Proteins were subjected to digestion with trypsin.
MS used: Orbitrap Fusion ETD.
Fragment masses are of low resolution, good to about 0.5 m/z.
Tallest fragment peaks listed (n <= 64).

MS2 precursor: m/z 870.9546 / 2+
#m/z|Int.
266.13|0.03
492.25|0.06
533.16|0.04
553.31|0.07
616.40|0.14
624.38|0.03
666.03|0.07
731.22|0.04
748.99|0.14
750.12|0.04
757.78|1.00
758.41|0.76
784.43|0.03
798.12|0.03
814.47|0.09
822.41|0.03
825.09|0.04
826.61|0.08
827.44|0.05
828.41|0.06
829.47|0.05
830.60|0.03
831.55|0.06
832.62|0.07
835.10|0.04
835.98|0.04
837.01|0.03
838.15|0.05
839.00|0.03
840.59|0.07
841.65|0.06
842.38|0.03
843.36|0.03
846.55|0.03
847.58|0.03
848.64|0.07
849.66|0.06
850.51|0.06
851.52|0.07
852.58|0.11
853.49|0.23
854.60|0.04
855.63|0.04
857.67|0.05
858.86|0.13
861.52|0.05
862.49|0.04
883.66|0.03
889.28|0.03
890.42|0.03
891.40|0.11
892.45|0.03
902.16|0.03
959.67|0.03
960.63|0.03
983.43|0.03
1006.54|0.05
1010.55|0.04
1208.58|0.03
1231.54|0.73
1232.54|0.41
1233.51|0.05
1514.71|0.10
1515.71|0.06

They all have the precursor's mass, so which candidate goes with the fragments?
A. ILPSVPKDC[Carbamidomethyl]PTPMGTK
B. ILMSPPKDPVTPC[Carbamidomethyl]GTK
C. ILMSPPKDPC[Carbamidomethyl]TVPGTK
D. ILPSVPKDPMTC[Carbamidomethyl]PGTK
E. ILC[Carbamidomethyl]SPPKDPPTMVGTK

A, ILPSVPKDC[Carbamidomethyl]PTPMGTK. Looking at matched b and y ions, we get 14 for A, 4 for B, 4 for C, 10 for D and 6 for E.

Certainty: confident
Peak annotations:
533.16 → y5
731.22 → y7
891.40 → y8
1006.54 → y9
1231.54 → y11
666.03 → y12++
1514.71 → y14
757.78 → y14++
814.47 → y15++
1010.55 → b9
1208.58 → b11
748.99 → y14-H2O++
492.25 → b5-H2O
832.62 → b8-H2O
616.40 → y11++ or y6-H2O
892.45 → y8 13C
1232.54 → y11 13C
1515.71 → y14 13C